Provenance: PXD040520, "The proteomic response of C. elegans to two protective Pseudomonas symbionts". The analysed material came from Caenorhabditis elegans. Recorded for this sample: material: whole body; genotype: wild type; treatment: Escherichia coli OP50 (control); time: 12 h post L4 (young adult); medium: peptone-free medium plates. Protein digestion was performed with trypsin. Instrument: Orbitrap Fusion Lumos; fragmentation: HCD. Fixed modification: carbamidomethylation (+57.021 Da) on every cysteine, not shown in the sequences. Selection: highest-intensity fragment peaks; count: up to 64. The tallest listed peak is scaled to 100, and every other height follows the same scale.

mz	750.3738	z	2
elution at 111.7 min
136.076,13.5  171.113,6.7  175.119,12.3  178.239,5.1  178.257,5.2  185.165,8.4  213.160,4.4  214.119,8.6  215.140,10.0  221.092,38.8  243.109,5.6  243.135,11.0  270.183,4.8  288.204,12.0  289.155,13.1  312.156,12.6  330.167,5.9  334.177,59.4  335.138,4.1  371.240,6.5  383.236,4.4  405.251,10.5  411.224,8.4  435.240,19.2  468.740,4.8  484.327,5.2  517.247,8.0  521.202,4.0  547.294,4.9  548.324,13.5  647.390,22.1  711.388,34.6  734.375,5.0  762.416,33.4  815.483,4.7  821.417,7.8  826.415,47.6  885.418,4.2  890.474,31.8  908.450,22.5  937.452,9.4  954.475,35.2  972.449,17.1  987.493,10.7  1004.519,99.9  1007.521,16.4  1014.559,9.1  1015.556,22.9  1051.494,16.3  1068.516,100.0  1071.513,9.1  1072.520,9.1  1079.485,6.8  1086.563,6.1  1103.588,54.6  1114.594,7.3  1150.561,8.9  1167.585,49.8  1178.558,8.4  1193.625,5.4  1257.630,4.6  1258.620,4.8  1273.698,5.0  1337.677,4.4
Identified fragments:
y8-CH4SO	908.450
y3	435.240
y8	972.449
y9-CH4SO	1007.521
b3-H2O	312.156
y1	175.119
b2	243.135
a2	215.140
y9 isotope	1072.520
y9	1071.513
b4-H2O	411.224
y7-CH4SO	821.417
y3-CH4SO	371.240
b3	330.167
y11-CH4SO	1193.625
y11	1257.630
y7	885.418
Top hit: LESVVSSFESIM(+15.99)R
Match probability: 90%
Mods: oxidation on M12
Chemical formula: C64H106N16O23S
Mass error: -0.5 ppm
Bond coverage: 7 of 12
Source protein: Oligomycin sensitivity conferral protein (atp-3, Q7JNG1)
Protein positions: 136-148
Taxon: Caenorhabditis elegans
Measured neutral mass: 1498.733 Da
Stretches of unproven order: L1-E2, S7-S10, I11-M12
Another precursor seems to contribute: YGIVNQDYIM(+15.99)LR (2+), giving b2 221.092, y2 288.204, b3 334.177, b5 547.294, y4 548.324, y5 711.388, y6 826.415, y7 954.475, y8 1068.516, y9 1167.585